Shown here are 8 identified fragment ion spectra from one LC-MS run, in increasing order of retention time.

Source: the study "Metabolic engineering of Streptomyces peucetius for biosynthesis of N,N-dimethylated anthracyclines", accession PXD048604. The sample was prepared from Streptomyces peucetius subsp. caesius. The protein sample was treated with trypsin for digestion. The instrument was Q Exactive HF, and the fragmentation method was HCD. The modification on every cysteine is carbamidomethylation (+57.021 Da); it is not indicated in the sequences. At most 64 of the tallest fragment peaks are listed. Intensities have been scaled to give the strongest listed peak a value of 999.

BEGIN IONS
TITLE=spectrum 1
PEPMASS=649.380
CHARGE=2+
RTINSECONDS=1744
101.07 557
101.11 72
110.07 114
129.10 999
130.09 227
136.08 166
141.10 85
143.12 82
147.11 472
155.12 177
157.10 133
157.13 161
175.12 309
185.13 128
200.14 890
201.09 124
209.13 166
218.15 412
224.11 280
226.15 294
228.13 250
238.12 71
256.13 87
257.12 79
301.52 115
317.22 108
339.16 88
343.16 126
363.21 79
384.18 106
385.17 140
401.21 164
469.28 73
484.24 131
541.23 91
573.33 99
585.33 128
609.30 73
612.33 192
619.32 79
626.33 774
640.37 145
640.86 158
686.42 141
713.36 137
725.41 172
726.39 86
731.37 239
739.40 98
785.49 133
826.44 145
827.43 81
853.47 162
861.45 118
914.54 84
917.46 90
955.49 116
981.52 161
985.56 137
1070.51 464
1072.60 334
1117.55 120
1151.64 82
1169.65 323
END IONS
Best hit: KPSAEVLQQVAK
Estimated confidence: confident
Calculated monoisotopic mass: 1296.7402 Da
Explained intensity: 57%
Species: Streptomyces peucetius
Labelled peaks: 101.07 is imm. Q; 101.11 is a1; 129.10 is y1-H2O; 130.09 is y1-NH3; 147.11 is y1; 200.14 is y2-H2O; 209.13 is b2-NH3; 218.15 is y2; 226.15 is b2; 238.12 is internal-PSA-H2O; 256.13 is internal-PSA; 317.22 is y3; 363.21 is b7++; 385.17 is internal-PSAE; 469.28 is internal-VLQQ; 484.24 is internal-PSAEV; 573.33 is y5; 585.33 is y11++; 612.33 is b6; 640.37 is prec-H2O++; 640.86 is prec-NH3++; 686.42 is y6; 725.41 is b7; 785.49 is y7; 853.47 is b8; 914.54 is y8; 981.52 is b9; 985.56 is y9; 1072.60 is y10; 1151.64 is b11; 1169.65 is y11

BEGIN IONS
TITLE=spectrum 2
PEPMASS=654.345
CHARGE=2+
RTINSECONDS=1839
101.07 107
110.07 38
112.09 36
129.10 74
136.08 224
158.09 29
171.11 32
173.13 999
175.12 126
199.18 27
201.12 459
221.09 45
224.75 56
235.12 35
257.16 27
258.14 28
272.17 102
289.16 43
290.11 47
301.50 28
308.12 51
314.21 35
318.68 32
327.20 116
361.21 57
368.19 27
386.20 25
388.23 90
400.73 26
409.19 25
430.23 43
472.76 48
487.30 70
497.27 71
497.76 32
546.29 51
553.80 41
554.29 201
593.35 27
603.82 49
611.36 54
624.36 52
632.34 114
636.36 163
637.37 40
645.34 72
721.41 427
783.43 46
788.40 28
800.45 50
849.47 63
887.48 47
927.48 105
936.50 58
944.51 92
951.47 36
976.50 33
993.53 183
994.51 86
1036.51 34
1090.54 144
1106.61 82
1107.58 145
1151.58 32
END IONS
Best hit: TVYGSFPGARPR
Estimated confidence: confident
Calculated monoisotopic mass: 1306.6782 Da
Explained intensity: 59%
Species: Streptomyces peucetius
Labelled peaks: 112.09 is imm. R-NH3; 136.08 is imm. Y; 158.09 is y1-NH3; 173.13 is a2; 175.12 is y1; 201.12 is b2; 221.09 is internal-YG; 272.17 is y2; 290.11 is internal-YGS-H2O; 308.12 is internal-YGS; 318.68 is y6-NH3++; 327.20 is y6++; 400.73 is y7++; 472.76 is y9++; 554.29 is y10++; 603.82 is y11++; 636.36 is y6-NH3; 645.34 is prec-H2O++; 783.43 is y7-NH3; 800.45 is y7; 887.48 is y8; 927.48 is y9-NH3; 944.51 is y9; 1036.51 is b10; 1090.54 is y10-NH3; 1107.58 is y10
Likely also present: SLLGSQPHVVNR (2+, m/z 653.87): 289.16 is y2; 314.21 is b3; 388.23 is y3; 487.30 is y4; 624.36 is y5; 721.41 is y6; 849.47 is y7; 936.50 is y8; 993.53 is y9; 1106.61 is y10

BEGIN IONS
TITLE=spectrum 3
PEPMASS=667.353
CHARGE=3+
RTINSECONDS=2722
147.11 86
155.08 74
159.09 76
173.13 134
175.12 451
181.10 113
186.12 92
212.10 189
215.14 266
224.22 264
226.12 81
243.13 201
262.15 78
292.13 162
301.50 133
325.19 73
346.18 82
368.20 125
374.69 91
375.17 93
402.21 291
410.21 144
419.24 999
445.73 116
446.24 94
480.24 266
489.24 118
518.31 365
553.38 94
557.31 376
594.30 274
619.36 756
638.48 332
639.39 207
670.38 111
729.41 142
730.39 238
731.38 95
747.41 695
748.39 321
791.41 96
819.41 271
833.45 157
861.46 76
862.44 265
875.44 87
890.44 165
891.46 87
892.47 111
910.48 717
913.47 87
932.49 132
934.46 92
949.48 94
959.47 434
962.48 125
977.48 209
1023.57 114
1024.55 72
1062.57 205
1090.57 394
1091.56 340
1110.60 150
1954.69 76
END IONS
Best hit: NPRPEPGAASLYQTVPFR
Estimated confidence: confident
Calculated monoisotopic mass: 1999.0276 Da
Explained intensity: 65%
Labelled peaks: 155.08 is internal-PG; 175.12 is y1; 212.10 is b2; 226.12 is internal-PGA; 292.13 is internal-YQ; 346.18 is b6++; 368.20 is b3; 374.69 is b7++; 402.21 is y3-NH3; 410.21 is b8++; 419.24 is y3; 445.73 is b9++; 480.24 is b10-H2O++; 489.24 is b10++; 518.31 is y4; 594.30 is b5; 619.36 is y5; 729.41 is y6-H2O; 730.39 is y6-NH3; 747.41 is y6; 791.41 is b15++; 819.41 is b8; 890.44 is b9; 892.47 is y7-H2O; 910.48 is y7; 913.47 is b17++; 949.48 is a10; 959.47 is b10-H2O; 977.48 is b10; 1023.57 is y8; 1062.57 is a11; 1090.57 is b11; 1110.60 is y9

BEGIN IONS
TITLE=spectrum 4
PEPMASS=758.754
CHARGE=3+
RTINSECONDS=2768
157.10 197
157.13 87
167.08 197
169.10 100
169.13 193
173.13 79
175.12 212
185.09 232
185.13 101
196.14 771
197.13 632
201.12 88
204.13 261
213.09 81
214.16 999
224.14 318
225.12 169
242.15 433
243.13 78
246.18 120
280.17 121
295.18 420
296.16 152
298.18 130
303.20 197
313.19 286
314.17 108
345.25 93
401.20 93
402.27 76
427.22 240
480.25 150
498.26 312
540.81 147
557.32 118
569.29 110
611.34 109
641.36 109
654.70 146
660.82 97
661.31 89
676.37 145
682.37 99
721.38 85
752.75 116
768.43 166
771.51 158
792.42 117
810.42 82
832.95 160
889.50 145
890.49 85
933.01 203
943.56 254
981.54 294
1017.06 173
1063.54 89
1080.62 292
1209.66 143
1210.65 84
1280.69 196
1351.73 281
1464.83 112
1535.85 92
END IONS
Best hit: QIAPSLEAIASEYGDKIEIVK
Estimated confidence: fairly confident
Calculated monoisotopic mass: 2273.2155 Da
Explained intensity: 42%
Labelled peaks: 214.16 is a2; 224.14 is b2-H2O; 242.15 is b2; 246.18 is y2; 295.18 is b3-H2O; 313.19 is b3; 480.25 is b5-NH3; 611.34 is internal-PSLEAI; 654.70 is y18+++; 676.37 is y12++; 752.75 is prec-H2O+++; 768.43 is y14++; 832.95 is y15++; 889.50 is y16++; 933.01 is y17++; 981.54 is y18++; 1017.06 is y19++; 1210.65 is b12; 1280.69 is y11; 1351.73 is y12; 1464.83 is y13; 1535.85 is y14

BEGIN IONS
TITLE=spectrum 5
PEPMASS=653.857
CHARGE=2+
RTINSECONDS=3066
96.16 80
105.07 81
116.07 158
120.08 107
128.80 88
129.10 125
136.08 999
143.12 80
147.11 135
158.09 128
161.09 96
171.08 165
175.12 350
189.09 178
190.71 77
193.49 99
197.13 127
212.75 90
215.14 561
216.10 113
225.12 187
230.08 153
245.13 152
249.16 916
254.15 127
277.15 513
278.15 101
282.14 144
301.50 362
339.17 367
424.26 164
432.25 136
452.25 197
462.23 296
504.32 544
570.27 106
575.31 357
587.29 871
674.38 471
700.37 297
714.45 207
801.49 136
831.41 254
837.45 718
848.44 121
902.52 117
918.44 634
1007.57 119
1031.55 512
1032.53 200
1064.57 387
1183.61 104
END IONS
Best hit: ELGGLYVLGTER
Estimated confidence: confident
Calculated monoisotopic mass: 1305.6929 Da
Explained intensity: 38%
Species: Streptomyces peucetius
Labelled peaks: 136.08 is imm. Y; 158.09 is y1-NH3; 175.12 is y1; 215.14 is a2; 225.12 is b2-H2O; 282.14 is b3-H2O; 339.17 is b4-H2O; 452.25 is b5-H2O; 462.23 is y4; 575.31 is y5; 674.38 is y6; 837.45 is y7; 1007.57 is y9; 1064.57 is y10
Likely also present: YLLSMLPSNNR (2+, m/z 654.34): 277.15 is b2; 587.29 is y5; 700.37 is y6; 831.41 is y7; 918.44 is y8

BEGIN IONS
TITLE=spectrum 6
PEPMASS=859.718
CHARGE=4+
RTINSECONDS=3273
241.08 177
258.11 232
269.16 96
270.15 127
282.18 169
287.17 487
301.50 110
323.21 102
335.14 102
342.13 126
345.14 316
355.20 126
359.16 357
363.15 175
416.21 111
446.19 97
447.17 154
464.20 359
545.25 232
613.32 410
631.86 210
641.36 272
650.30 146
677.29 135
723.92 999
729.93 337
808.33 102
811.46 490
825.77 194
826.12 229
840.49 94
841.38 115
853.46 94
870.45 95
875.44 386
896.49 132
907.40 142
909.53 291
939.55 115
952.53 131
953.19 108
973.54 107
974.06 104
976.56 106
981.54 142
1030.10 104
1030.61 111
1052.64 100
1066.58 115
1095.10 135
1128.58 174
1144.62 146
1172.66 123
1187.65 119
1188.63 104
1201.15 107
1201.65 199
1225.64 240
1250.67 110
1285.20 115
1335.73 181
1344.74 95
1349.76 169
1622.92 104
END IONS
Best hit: TGKPSGLPATRPVPVYPVKIEGDDVLVSVTQES
Estimated confidence: fairly confident
Calculated monoisotopic mass: 3434.8297 Da
Explained intensity: 46%
Species: Streptomyces peucetius
Labelled peaks: 269.16 is b3-H2O; 270.15 is b3-NH3; 282.18 is internal-LPA; 287.17 is b3; 345.14 is y3-H2O; 355.20 is internal-PSGL; 359.16 is internal-TQE; 363.15 is y3; 416.21 is internal-SVTQ; 446.19 is y4-H2O; 447.17 is y4-NH3; 464.20 is y4; 545.25 is y5-H2O; 631.86 is b13++; 641.36 is b7; 650.30 is y6; 729.93 is b15++; 811.46 is b16++; 825.77 is b24+++; 896.49 is b26+++; 909.53 is b18++; 1030.10 is b20++; 1066.58 is b11; 1128.58 is y21-NH3++; 1335.73 is b26-NH3++

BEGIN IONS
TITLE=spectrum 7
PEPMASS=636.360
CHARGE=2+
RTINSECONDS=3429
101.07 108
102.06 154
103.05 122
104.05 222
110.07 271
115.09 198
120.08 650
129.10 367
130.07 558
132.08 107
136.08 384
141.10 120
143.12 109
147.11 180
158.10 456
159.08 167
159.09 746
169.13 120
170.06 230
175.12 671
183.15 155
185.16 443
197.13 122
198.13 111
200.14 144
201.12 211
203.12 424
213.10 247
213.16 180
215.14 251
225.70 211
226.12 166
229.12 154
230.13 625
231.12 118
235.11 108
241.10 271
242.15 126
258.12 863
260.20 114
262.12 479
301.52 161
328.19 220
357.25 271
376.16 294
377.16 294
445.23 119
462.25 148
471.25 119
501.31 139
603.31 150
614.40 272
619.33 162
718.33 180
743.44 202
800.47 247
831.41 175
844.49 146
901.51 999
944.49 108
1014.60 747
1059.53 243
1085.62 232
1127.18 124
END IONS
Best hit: WAIGTELNLVR
Estimated confidence: confident
Calculated monoisotopic mass: 1270.7034 Da
Explained intensity: 34%
Species: Streptomyces peucetius
Labelled peaks: 102.06 is imm. E; 159.09 is imm. W; 175.12 is y1; 230.13 is a2; 242.15 is internal-AIG; 258.12 is b2; 501.31 is y4; 614.40 is y5; 743.44 is y6; 844.49 is y7; 901.51 is y8; 1014.60 is y9; 1085.62 is y10
Likely also present: LVDLLDEAIDR (2+, m/z 636.35): 213.16 is b2; 328.19 is b3; 603.31 is y5; 718.33 is y6; 1059.53 is y9

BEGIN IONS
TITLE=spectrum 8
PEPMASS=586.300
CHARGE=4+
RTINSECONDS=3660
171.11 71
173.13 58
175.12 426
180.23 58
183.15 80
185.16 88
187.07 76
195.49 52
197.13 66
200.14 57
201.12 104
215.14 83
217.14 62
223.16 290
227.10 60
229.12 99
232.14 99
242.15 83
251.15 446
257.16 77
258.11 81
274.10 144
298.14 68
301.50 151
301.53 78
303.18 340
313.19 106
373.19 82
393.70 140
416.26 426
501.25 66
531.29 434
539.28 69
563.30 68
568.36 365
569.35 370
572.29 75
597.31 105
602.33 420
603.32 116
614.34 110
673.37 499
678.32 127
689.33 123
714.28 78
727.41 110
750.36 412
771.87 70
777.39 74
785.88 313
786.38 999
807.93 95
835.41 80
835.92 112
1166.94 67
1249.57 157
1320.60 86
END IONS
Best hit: HLGYESEAVRIEDAVAADLAGR
Estimated confidence: fairly confident
Calculated monoisotopic mass: 2341.1662 Da
Explained intensity: 50%
Labelled peaks: 171.11 is internal-LG; 175.12 is y1; 187.07 is internal-DA; 201.12 is internal-DL-CO; 223.16 is a2; 229.12 is internal-DL; 232.14 is y2; 242.15 is internal-AVA; 251.15 is b2; 258.11 is internal-AAD; 303.18 is y3; 313.19 is internal-AVAA; 416.26 is y4; 531.29 is y5; 602.33 is y6; 673.37 is y7; 750.36 is b13++; 785.88 is b14++; 835.41 is b15++